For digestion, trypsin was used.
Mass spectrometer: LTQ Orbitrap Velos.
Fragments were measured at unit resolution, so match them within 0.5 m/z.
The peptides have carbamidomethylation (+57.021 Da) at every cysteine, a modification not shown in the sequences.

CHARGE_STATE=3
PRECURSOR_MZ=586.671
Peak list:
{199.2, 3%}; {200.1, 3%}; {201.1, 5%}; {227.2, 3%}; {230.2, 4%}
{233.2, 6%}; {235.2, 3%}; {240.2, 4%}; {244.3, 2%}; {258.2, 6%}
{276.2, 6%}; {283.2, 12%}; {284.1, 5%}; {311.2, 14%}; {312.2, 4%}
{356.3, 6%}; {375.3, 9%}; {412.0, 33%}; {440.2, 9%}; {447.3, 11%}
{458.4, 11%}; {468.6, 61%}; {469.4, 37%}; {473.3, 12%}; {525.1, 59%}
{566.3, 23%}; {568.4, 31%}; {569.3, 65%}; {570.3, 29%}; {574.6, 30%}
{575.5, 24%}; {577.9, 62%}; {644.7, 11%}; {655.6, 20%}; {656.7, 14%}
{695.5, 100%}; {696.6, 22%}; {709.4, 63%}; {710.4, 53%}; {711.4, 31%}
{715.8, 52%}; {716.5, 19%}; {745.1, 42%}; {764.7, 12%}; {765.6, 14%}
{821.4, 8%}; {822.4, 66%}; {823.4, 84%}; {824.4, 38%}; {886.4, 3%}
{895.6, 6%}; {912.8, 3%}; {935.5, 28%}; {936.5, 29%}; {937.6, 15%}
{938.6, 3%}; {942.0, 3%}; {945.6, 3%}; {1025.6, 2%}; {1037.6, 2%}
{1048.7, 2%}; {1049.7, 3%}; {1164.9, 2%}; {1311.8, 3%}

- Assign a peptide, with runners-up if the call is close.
    WITPVLLLIDFYEK(+8) - 99%

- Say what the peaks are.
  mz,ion
201.1,b3++
412.0,b7++ or y6++
447.3,y3
468.6,y7++ or b8++
525.1,y8++ or b9++
569.3,a5
709.4,y5
822.4,y6
823.4,b7
824.4,b7 isotope
935.5,y7
936.5,b8
937.6,b8 isotope
1049.7,b9
1311.8,b11

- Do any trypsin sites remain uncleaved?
  Count: 0.